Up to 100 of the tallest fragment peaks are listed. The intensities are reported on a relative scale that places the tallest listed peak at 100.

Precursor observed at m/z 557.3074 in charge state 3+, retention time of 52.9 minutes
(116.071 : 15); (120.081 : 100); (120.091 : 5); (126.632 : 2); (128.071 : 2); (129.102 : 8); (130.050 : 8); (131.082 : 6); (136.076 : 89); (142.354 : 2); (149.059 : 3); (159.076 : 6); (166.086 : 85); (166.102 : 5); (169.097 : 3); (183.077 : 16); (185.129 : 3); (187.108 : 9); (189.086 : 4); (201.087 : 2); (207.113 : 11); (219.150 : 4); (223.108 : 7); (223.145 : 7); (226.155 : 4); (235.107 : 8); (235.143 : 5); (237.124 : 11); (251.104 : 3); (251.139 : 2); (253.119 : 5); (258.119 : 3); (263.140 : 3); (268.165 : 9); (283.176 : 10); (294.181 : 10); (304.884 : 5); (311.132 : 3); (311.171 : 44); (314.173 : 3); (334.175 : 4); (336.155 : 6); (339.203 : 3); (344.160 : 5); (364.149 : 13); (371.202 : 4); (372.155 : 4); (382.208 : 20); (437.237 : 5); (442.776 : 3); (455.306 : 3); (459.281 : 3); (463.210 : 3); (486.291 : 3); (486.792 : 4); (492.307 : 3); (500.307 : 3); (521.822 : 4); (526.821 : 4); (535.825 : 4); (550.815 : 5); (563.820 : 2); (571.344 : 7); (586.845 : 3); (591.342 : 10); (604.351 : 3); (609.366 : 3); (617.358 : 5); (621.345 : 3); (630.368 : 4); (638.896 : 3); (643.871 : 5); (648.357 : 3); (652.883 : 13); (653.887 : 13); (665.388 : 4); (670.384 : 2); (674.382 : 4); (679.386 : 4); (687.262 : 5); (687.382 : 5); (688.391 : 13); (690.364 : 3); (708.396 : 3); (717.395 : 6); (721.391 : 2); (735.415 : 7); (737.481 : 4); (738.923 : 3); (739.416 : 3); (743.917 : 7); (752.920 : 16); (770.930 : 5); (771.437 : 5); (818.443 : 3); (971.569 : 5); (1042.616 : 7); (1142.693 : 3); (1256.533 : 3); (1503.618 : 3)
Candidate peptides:
1. [+42.0106]-SAYVARKGPKVFSAF | 99%
Modifications: acetylation on the N-terminus; Monoisotopic mass: 1668.8988 Da; Matched intensity: 57%; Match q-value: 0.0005; Precursor neutral mass: 1668.900 Da
Fragment annotation:
mz,ion
120.081,imm. F
136.076,imm. Y
166.086,y1+
183.077,b2-H2O+
752.920,b14++
364.149,b3+
653.887,y12++
237.124,y2+
207.113,AY-CO internal
283.176,KGP internal
591.342,b11-H2O++
235.107,AY internal
130.050,b1+
735.415,y13++
743.917,b14-H2O++
131.082,SA-CO internal
159.076,SA internal
717.395,b13++
336.155,a3+
771.437,y14++ M+1
235.143,YV-CO internal
550.815,b10++
770.930,y14++
226.155,PK internal
334.175,AYV internal
263.140,YV internal
708.396,b13-H2O++
690.364,b6+
818.443,b7+
604.351,y11++
455.306,VARK internal
463.210,b4+
201.087,b2+

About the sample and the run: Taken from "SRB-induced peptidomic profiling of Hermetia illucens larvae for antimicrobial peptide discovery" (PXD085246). Derived from Hermetia illucens. No protease was added before measurement. Peptides were fragmented with HCD and the spectra were recorded on Q Exactive HF-X.